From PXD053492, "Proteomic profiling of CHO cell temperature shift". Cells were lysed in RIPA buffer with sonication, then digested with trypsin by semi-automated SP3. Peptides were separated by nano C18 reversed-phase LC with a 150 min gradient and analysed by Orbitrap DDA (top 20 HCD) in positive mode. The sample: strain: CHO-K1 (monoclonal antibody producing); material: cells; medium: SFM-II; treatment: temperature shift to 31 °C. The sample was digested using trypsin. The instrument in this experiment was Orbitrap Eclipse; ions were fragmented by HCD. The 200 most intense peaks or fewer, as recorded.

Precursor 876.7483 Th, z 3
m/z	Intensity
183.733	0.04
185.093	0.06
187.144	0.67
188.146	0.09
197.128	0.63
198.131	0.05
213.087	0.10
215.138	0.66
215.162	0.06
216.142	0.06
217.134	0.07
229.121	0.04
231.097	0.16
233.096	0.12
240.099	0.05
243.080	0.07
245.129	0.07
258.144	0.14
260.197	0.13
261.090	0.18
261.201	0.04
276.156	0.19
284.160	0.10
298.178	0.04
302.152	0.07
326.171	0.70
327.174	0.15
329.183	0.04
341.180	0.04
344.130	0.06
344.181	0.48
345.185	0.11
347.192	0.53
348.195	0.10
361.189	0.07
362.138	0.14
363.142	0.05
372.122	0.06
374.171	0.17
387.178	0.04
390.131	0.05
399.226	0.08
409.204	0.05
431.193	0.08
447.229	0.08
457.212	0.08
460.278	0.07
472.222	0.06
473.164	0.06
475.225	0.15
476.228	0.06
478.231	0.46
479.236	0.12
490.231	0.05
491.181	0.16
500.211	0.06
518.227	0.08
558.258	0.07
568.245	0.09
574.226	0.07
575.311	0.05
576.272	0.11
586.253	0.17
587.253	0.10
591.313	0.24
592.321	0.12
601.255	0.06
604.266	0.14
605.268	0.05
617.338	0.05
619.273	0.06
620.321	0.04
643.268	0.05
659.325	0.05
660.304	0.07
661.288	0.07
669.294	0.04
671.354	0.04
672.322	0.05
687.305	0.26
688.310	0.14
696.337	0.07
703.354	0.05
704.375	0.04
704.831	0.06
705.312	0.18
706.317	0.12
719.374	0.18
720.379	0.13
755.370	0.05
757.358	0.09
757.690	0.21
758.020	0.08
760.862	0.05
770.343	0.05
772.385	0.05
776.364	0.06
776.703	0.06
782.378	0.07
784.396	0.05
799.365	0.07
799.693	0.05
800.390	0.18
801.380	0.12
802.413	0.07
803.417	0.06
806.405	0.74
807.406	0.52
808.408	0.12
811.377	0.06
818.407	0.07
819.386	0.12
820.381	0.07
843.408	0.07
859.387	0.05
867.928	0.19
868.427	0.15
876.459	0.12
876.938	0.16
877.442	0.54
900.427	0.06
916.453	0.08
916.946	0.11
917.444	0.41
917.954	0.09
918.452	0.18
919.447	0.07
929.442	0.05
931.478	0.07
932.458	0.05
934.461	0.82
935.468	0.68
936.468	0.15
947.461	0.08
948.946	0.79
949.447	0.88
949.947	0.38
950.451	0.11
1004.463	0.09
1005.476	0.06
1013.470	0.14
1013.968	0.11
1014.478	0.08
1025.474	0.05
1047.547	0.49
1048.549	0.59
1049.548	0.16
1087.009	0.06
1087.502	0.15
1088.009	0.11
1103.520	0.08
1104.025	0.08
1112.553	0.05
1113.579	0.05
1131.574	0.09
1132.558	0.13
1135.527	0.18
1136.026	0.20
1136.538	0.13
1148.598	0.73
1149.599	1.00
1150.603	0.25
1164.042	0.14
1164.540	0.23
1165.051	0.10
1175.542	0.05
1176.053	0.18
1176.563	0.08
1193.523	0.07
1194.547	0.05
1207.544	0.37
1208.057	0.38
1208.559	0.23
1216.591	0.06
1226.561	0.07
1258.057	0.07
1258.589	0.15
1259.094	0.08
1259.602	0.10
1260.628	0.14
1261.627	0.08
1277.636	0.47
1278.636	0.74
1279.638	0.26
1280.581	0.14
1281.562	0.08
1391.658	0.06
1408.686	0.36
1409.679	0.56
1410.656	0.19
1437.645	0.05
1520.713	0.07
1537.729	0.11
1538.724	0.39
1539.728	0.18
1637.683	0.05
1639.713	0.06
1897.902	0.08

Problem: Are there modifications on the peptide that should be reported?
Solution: Yes. To be listed: oxidation on M15.

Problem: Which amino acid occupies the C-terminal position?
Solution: K, that is, lysine.

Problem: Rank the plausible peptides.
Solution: ITSGPFEPDLYKSDM(ox)EVQDAELK
Certainty: near certain

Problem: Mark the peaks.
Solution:
a2+	187.14
a2+ isotope	188.15
b2-H2O+	197.13
b2-H2O+ isotope	198.13
b2+	215.14
b2+ isotope	216.14
y2+	260.20
y2+ isotope	261.20
b3-H2O+	284.16
internal GPF	302.15
internal PDL	326.17
internal PDL isotope	327.17
b4-H2O+	341.18
internal PFE	374.17
internal GPFE	431.19
y4+	460.28
internal DM(ox)EV	491.18
y5+	575.31
internal PFEPD	586.25
internal PFEPD isotope	587.25
y6+	703.35
y12++	704.83
y20+++	776.36
y20+++ isotope	776.70
y15-CH4SO++	868.43
y15++	900.43
y16-CH4SO++	916.95
y8+	931.48
y16++	948.95
y16++ isotope	949.45
y16++ 2nd isotope	949.95
y16++ 3rd isotope	950.45
y17-H2O++	1004.46
y17++	1013.47
y17++ isotope	1013.97
y17++ 2nd isotope	1014.48
y18++	1087.01
y18++ isotope	1087.50
y18++ 2nd isotope	1088.01
y19++	1135.53
y19++ isotope	1136.03
y20++	1164.04
y20++ isotope	1164.54
y20++ 2nd isotope	1165.05
y10-H2O+	1175.54
y10+	1193.52
y21++	1207.54
y22++	1258.06
y11+	1280.58
y12-NH3+	1391.66
y12+	1408.69
y12+ isotope	1409.68